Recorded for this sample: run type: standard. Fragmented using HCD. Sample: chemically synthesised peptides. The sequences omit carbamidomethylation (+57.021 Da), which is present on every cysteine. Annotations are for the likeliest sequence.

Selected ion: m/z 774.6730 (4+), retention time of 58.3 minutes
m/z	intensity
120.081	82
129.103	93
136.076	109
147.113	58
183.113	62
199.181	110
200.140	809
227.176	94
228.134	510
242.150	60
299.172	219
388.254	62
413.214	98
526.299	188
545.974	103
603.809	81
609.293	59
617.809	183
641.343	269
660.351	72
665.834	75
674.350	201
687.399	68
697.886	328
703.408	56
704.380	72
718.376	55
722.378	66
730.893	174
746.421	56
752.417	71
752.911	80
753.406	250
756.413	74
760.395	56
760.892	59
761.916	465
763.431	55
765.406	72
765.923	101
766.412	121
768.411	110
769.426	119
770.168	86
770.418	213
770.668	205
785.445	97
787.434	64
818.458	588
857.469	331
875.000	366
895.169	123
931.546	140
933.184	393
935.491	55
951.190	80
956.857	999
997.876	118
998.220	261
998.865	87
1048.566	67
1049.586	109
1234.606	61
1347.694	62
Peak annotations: 956.86 is y25³⁺, 200.14 is a2, 818.46 is y14²⁺, 228.13 is b2, 761.92 is y13²⁺, 933.18 is y24³⁺, 875.00 is y15²⁺, 857.47 is y22³⁺, 697.89 is y12²⁺, 641.34 is y11²⁺, 753.41 is y13-NH3²⁺, 299.17 is b3, 770.42 is parent-NH3⁴⁺, 770.67 is parent-NH3⁴⁺+i, 674.35 is b12²⁺, 526.30 is b5, 617.81 is b11²⁺, 730.89 is b13²⁺, 931.55 is y16²⁺, 895.17 is y23³⁺, 199.18 is int(LI-CO), 136.08 is immonium Y, 545.97 is y14³⁺, 413.21 is b4, 785.45 is y20³⁺, 227.18 is int(LI), 129.10 is y1-H2O, 770.17 is parent-H2O⁴⁺, 752.91 is y13-H2O²⁺, 665.83 is b12-NH3²⁺, 687.40 is y6, 722.38 is b13-NH3²⁺, 787.43 is b14²⁺, 1347.69 is b12, 388.25 is y3, 1234.61 is b11, 242.15 is int(IQ), 609.29 is b11-NH3²⁺, 147.11 is y1, 935.49 is y8-NH3
Best hit: NLANITDSKNYLIIQITEVQHAIDQLK
Probability: 0.99
PTMs: none
Theoretical neutral mass: 3094.6663 Da
Bonds covered: 14 of 26
Neutral mass: 3094.663 Da